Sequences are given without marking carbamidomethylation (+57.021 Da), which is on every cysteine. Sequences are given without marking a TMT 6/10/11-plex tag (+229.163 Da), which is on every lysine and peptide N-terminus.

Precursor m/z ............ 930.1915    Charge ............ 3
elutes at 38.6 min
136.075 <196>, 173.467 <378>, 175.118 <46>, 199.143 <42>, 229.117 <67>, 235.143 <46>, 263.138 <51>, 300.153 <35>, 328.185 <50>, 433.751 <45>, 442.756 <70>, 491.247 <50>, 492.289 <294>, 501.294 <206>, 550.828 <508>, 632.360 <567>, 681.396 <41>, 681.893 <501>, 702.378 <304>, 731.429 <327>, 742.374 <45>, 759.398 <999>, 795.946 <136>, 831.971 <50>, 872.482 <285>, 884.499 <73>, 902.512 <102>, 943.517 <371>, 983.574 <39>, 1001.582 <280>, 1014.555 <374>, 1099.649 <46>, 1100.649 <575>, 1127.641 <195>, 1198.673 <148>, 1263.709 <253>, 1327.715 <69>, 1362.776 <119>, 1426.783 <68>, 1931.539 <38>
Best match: IGIGSGSTVVYVVEAIAALGPEITSR
Estimated confidence: 99%
Competing matches: none
Mods: only the fixed ones; Monoisotopic mass: 2787.5585 Da; Error: -2.1 ppm; Bonds covered: 14 of 25; Protein's organism: Chaetomium thermophilum; Stretches of unproven order: I1-T8, P21-S25
Ions assigned:
- Y immonium, 136.075
- y1, 175.118
- internal VV, 199.143
- internal VE, 229.117
- internal VY-CO, 235.143
- internal VY, 263.138
- internal VEA, 300.153
- internal VVE, 328.185
- internal YVVE, 491.247
- y6, 702.378
- y7-NH3, 742.374
- y7, 759.398
- y8, 872.482
- b8-H2O, 884.499
- b8, 902.512
- y9, 943.517
- b9-H2O, 983.574
- b9, 1001.582
- y10, 1014.555
- b10, 1100.649
- y11, 1127.641
- y12, 1198.673
- b11, 1263.709
- y13, 1327.715
- b12, 1362.776
- y14, 1426.783

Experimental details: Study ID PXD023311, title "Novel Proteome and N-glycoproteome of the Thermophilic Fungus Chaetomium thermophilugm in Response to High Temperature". Sampled organism(s): Thermochaetoides thermophila. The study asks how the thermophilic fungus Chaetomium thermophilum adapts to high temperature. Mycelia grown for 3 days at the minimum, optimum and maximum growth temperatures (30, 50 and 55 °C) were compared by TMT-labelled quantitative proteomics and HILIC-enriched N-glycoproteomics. The sample: strain: CGMCC 3.17990; material: mycelium; medium: CCM medium; time: 3 days growth; temperature: 30, 50 and 55 °C mixed in one TMT set; fraction: 8. The proteins were cleaved with trypsin. Instrument and fragmentation method: Q Exactive Plus, HCD.